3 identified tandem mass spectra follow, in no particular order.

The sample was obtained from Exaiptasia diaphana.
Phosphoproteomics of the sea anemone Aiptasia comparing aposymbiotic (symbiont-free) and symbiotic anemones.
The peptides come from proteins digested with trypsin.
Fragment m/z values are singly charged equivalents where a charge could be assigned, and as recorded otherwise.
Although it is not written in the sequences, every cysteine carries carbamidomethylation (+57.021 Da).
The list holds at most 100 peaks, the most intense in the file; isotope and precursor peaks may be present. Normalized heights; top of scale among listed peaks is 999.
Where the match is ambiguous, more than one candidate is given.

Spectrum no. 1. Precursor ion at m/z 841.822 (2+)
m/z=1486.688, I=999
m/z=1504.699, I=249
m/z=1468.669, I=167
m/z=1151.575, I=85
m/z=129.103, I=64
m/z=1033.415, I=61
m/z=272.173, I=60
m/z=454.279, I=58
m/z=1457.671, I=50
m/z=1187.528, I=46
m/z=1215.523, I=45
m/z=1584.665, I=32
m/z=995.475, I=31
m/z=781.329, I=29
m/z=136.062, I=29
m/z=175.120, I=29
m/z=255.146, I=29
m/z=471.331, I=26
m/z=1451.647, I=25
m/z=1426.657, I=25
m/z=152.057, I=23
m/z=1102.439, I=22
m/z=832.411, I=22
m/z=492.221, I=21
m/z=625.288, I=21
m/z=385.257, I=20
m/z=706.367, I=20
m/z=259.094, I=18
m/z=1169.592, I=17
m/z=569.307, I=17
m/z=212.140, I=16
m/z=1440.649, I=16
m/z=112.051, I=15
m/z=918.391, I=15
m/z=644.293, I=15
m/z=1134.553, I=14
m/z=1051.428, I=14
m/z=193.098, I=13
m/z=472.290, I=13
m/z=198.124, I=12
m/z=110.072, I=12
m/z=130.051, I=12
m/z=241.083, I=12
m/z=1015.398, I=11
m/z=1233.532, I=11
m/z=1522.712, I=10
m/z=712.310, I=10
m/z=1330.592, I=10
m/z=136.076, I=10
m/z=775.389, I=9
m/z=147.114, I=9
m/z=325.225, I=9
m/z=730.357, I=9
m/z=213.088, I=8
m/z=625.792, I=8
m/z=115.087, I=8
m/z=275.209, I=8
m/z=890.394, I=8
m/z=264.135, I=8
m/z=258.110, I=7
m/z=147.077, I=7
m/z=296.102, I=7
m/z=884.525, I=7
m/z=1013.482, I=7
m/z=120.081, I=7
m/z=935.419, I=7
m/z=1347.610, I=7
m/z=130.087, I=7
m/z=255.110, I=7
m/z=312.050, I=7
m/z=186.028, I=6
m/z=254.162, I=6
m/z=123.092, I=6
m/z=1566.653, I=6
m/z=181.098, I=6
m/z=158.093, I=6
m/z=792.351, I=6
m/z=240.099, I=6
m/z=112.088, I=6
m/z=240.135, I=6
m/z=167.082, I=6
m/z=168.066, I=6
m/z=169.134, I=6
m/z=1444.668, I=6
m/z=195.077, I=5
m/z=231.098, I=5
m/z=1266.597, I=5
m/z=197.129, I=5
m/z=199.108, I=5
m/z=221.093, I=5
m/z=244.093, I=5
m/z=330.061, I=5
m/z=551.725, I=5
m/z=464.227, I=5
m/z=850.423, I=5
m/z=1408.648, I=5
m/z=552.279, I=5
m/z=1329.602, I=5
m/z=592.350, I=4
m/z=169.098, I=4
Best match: GYDRYGS(+79.97)HDS(+79.97)LPR (confidence 99%)
Fragment assignments: 110.072 [imm(H)], 112.088 [imm(R-NH3)], 136.076 [imm(Y)], 158.093 [y1-NH3], 175.120 [y1], 193.098 [a2], 221.093 [b2], 254.162 [y2-H2O], 255.146 [y2-NH3], 272.173 [y2], 385.257 [y3], 454.279 [y4-H3PO4], 464.227 [a4], 492.221 [b4], 569.307 [y5-H3PO4], 625.288 [y10-H3PO4 2+], 625.792 [y10-H3PO4 2+ 13C], 706.367 [y6-H3PO4], 712.310 [b6], 781.329 [b7-H3PO4], 918.391 [b8-H3PO4], 1033.415 [b9-H3PO4]

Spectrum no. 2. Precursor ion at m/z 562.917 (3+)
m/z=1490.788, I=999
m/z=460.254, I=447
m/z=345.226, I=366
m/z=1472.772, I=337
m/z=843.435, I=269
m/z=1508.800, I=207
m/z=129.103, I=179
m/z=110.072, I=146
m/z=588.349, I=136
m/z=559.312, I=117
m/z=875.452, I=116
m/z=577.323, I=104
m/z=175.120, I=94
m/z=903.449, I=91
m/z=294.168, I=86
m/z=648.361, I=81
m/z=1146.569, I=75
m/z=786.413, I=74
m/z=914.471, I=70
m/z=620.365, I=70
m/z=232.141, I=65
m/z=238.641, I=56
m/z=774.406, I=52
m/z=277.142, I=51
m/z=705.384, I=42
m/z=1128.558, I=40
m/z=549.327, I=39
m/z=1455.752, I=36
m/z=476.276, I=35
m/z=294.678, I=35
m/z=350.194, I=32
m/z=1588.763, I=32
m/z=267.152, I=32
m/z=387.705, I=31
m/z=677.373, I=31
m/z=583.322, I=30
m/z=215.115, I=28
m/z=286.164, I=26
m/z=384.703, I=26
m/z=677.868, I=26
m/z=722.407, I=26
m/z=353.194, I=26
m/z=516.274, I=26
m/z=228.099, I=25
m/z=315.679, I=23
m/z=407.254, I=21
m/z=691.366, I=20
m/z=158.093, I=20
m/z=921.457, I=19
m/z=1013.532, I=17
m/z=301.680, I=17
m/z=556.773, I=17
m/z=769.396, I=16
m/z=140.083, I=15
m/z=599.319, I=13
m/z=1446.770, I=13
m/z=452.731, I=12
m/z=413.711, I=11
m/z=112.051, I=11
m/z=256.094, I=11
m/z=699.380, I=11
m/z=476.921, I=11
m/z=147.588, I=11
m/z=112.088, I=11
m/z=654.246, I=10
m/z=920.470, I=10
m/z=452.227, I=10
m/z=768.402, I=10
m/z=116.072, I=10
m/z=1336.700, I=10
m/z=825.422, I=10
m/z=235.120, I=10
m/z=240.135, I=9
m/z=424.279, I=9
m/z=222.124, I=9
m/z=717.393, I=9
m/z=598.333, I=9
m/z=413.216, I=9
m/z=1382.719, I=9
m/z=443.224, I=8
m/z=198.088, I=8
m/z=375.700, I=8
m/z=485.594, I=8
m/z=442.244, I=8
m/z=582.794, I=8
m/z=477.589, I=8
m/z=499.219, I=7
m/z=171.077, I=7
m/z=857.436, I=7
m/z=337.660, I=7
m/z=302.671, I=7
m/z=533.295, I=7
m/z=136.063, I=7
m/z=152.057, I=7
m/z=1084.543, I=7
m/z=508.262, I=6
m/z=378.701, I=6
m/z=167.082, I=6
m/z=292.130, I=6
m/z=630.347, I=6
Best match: HRLS(+79.97)TAGS(+79.97)EKDLGR (confidence 90%); else HRLST(+79.97)AGS(+79.97)EKDLGR (confidence 5%)
Positional isomers that this scan does not fully resolve.
Fragment assignments (top candidate): 110.072 [imm(H)], 112.088 [imm(R-NH3)], 147.588 [b2 2+], 158.093 [y1-NH3], 175.120 [y1], 215.115 [y2-NH3], 232.141 [y2], 238.641 [b4-H3PO4 2+], 277.142 [b2-NH3], 286.164 [y5-NH3 2+], 294.168 [b2], 294.678 [y5 2+], 345.226 [y3], 350.194 [y6-H2O 2+], 353.194 [b7-H3PO4 2+], 407.254 [b3], 442.244 [y4-H2O], 443.224 [y4-NH3], 460.254 [y4], 476.276 [b4-H3PO4], 508.262 [y10-H3PO4 2+], 577.323 [b5-H3PO4], 588.349 [y5], 648.361 [b6-H3PO4], 699.380 [y6-H2O], 705.384 [b7-H3PO4], 717.393 [y6], 786.413 [y7-H3PO4], 843.435 [y8-H3PO4], 914.471 [y9-H3PO4]

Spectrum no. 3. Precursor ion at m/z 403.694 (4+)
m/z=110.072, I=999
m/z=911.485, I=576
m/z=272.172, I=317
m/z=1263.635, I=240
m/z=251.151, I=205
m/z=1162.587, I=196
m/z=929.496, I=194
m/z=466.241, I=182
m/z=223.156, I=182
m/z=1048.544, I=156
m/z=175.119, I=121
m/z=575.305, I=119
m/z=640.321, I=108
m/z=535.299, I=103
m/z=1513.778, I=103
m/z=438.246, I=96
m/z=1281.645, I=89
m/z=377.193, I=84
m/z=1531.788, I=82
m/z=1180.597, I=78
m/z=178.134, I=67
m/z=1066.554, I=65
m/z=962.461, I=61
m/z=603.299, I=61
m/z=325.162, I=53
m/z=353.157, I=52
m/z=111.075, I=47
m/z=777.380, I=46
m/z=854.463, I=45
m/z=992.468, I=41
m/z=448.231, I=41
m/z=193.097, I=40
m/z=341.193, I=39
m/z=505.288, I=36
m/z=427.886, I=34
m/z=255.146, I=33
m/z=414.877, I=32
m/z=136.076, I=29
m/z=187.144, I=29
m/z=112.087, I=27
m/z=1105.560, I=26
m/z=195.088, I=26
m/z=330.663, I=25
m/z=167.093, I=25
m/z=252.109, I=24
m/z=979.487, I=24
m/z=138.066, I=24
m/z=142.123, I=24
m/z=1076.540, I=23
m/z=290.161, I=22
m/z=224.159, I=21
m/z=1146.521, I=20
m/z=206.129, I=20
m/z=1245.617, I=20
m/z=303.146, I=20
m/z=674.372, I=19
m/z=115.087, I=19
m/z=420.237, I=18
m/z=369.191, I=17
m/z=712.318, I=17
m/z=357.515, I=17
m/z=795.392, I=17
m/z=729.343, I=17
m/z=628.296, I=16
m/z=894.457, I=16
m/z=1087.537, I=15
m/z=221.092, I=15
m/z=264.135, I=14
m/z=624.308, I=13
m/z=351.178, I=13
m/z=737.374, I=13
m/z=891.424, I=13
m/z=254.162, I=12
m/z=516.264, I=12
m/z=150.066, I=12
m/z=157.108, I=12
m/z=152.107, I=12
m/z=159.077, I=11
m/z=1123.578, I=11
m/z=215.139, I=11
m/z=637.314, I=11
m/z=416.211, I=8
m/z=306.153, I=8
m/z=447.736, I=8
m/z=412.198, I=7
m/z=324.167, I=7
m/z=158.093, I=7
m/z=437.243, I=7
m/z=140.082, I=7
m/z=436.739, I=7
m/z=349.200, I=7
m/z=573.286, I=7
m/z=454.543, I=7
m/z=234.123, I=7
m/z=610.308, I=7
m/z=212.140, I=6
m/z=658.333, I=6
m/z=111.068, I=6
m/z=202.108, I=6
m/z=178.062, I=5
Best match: HLTGGHGYRPPS(+79.97)PR (confidence 99%)
Fragment assignments: 110.072 [imm(H)], 111.075 [imm(H) 13C], 112.087 [imm(R-NH3)], 136.076 [imm(Y)], 157.108 [y1-H2O], 158.093 [y1-NH3], 159.077 [int(TG)], 167.093 [int(GH-CO)], 175.119 [y1], 187.144 [int(LT-CO)], 193.097 [int(GY-CO)], 195.088 [int(GH)], 215.139 [int(LT)], 221.092 [int(GY)], 223.156 [a2], 224.159 [a2 13C], 251.151 [b2], 252.109 [int(GGH)], 254.162 [y2-H2O], 255.146 [y2-NH3], 272.172 [y2], 330.663 [b7 2+], 341.193 [y3-H3PO4], 353.157 [int(TGGH)], 377.193 [int(GYR)], 412.198 [b8 2+], 438.246 [y4-H3PO4], 448.231 [b5-H2O], 454.543 [y12 3+], 466.241 [b5], 535.299 [y5-H3PO4], 575.305 [a6], 603.299 [b6], 729.343 [y13-NH3 2+], 854.463 [y7-H3PO4], 911.485 [y8-H3PO4], 962.461 [b9-NH3], 979.487 [b9], 1048.544 [y9-H3PO4], 1076.540 [b10], 1105.560 [y10-H3PO4], 1146.521 [y9], 1162.587 [y11-H3PO4], 1263.635 [y12-H3PO4]